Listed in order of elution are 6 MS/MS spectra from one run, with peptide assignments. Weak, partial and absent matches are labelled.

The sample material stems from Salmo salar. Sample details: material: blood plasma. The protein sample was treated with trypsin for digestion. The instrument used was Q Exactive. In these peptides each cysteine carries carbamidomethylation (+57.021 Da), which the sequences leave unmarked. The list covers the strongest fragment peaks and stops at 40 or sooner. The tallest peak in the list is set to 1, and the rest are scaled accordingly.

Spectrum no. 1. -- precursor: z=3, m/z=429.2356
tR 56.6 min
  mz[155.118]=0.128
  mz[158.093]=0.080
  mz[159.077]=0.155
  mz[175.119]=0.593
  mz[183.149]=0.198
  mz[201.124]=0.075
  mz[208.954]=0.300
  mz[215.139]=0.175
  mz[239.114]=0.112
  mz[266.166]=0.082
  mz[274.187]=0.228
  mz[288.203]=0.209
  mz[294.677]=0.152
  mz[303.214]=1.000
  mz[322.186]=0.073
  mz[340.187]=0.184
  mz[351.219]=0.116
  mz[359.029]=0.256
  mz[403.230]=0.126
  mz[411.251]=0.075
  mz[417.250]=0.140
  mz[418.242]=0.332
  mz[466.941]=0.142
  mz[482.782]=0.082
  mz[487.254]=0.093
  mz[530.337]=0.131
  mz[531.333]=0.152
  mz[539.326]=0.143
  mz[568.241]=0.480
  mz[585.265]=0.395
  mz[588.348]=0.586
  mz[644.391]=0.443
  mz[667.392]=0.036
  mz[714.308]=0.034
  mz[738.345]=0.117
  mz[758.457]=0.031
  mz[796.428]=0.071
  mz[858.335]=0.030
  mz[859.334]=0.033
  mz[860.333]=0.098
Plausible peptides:
#1 [Delta:H(2)C(2)]-KWEDIGLDKR (confidence 90%)
Cleavages seen: 7 of 9
Fragment ions:
* 303.214 = y2
* 175.119 = y1
* 588.348 = y5
* 568.241 = b4-NH3
* 585.265 = b4
* 418.242 = y3
* 294.677 = y5^2
* 155.118 = b1
* 738.345 = b6-NH3
* 351.219 = y6^2
* 266.166 = y4^2
* 158.093 = y1-NH3

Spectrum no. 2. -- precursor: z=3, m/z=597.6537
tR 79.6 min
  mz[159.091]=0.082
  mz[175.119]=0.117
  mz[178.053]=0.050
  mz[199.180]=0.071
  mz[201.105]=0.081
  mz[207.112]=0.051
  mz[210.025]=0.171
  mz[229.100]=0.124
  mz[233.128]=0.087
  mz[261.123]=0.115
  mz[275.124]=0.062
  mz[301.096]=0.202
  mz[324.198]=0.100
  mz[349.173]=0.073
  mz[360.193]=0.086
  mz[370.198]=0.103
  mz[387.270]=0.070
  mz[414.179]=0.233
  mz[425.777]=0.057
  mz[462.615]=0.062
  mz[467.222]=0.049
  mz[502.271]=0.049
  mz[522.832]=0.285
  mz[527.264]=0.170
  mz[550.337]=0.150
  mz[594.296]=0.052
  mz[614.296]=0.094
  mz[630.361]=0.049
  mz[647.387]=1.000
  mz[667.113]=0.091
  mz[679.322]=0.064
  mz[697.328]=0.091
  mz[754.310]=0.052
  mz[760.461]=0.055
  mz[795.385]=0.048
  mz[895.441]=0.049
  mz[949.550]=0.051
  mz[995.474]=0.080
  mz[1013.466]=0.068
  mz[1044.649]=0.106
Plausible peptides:
#1 M[Dioxidation]HLLSTQSTIPYVLR (confidence 85%)
Chemical formula: C79H131N21O24S | Cleavages seen: 8 of 14 | Organism: Salmo salar
Fragment ions:
* 647.387 = y5
* 414.179 = b3
* 301.096 = b2
* 527.264 = b4
* 550.337 = y4
* 175.119 = y1
* 261.123 = int PY
* 324.198 = y5^2
* 614.296 = b5
* 697.328 = b6-H2O
* 233.128 = int PY-CO
* 360.193 = int PYV
* 349.173 = b6-H2O^2
* 387.270 = y3
* 1013.466 = b9-H2O
* 630.361 = y5-NH3

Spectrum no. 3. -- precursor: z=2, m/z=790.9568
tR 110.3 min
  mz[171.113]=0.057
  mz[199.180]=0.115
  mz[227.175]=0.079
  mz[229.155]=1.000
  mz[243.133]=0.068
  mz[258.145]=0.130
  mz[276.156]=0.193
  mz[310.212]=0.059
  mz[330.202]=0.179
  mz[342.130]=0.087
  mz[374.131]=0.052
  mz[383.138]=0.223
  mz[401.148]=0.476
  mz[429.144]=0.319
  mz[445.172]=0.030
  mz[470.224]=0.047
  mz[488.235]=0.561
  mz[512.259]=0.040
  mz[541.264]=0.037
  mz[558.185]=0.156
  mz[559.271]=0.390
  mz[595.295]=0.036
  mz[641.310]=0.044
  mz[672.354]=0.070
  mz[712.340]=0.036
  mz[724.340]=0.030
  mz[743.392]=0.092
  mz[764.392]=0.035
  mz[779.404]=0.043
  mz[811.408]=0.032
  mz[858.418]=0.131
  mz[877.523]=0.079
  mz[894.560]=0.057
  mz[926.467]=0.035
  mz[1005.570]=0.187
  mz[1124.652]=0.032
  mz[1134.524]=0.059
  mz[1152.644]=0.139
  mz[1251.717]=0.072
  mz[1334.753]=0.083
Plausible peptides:
#1 ILTLAVEHQFVTPL (confidence 85%)
Chemical formula: C75H121N17O20 | Cleavages seen: 6 of 13
Fragment ions:
* 229.155 = y2
* 1005.570 = b9
* 330.202 = y3
* 1152.644 = b10
* 199.180 = a2
* 1334.753 = b12-H2O
* 877.523 = b8
* 227.175 = b2
* 1251.717 = b11
* 310.212 = b3-H2O
* 512.259 = int HQFV
* 1124.652 = a10

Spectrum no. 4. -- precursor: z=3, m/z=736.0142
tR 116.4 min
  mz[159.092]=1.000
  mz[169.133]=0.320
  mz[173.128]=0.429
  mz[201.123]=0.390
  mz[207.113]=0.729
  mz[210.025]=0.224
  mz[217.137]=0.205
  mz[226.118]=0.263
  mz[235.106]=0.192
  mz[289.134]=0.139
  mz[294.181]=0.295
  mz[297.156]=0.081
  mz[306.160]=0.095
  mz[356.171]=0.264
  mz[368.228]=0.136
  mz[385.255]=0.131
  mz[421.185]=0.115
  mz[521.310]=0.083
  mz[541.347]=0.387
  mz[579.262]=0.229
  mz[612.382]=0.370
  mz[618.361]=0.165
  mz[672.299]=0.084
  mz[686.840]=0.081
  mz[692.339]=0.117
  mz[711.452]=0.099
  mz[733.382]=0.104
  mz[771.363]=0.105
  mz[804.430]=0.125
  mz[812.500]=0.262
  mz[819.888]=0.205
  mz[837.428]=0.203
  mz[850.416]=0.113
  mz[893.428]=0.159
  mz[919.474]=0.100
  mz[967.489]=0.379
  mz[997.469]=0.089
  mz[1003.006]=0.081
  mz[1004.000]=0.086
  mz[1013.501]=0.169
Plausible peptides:
#1 SFWFGPNNDKN[Deamidated]DVYNIFK (confidence 60%)
#2 SFWFGPNN[Deamidated]DKNDVYNIFK (confidence 5%)
#3 SFWFGPNNDKNDVYN[Deamidated]IFK (confidence 5%)
#4 SFWFGPN[Deamidated]NDKNDVYNIFK (confidence 5%)
The fragments leave the site open.
Fragment ions (first sequence):
* 159.092 = Imm-W
* 207.113 = a2
* 294.181 = y2
* 819.888 = y14^2
* 235.106 = b2
* 1013.501 = y8
* 893.428 = y15^2
* 421.185 = b3
* 521.310 = y4

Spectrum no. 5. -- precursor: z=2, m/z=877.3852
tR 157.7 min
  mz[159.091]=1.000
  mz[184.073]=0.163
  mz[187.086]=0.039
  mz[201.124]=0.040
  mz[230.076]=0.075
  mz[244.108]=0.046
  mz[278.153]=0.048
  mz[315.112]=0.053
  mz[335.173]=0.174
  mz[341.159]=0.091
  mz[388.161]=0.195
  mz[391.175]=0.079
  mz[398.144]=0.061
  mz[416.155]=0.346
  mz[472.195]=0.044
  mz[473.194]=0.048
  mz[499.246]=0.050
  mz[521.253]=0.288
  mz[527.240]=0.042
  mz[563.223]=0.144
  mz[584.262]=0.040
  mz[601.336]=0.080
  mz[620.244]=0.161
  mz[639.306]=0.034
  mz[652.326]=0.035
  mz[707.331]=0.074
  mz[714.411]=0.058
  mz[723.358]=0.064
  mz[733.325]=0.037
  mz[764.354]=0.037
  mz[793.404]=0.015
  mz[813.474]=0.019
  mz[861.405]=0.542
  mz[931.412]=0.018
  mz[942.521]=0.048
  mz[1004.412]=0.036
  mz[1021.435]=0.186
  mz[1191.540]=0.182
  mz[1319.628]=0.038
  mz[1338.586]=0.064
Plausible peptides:
#1 [Carbamyl]-GEWFGLCPGWWGMK (confidence 90%)
Chemical formula: C83H108N20O19S2 | Cleavages seen: 11 of 13
Fragment ions:
* 159.091 = Imm-W
* 861.405 = y7
* 416.155 = b3
* 521.253 = y4
* 388.161 = a3
* 1021.435 = y8
* 1191.540 = y10
* 335.173 = y3
* 620.244 = b5
* 563.223 = b4
* 341.159 = int PGW
* 391.175 = int WFG
* 230.076 = b2
* 707.331 = y5
* 398.144 = b3-H2O
* 315.112 = int CPG
* 278.153 = y2
* 244.108 = int GW
* 527.240 = int PGWW
* 584.262 = int PGWWG
* 764.354 = y6
* 733.325 = b6
* 1004.412 = y8-NH3

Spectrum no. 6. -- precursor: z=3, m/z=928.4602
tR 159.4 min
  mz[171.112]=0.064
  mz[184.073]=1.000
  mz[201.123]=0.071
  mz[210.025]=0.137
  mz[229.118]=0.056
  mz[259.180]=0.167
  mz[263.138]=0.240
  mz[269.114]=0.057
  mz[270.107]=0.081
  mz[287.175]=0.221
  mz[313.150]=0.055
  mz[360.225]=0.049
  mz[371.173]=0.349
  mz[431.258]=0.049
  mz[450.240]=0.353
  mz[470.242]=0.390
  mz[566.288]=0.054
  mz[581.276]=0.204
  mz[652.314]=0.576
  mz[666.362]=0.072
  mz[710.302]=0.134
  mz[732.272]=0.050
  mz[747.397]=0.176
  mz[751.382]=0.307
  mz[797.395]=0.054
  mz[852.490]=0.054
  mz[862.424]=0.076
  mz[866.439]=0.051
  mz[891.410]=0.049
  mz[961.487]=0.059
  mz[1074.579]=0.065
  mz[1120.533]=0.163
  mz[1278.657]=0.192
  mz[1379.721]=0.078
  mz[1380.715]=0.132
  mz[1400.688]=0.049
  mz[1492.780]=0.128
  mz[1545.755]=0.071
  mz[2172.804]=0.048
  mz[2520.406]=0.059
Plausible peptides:
#1 [Delta:H(2)C(2)]-FLYMAVMVQEPTGGITQEAEMANVK (confidence 40%)
Fragment ions:
* 652.314 = b5
* 450.240 = b3
* 751.382 = b6
* 287.175 = b2
* 581.276 = b4
* 259.180 = a2
* 1120.533 = y10
* 1545.755 = y15
* 313.150 = int PTGG
* 891.410 = y8
* 360.225 = y3
* 431.258 = y4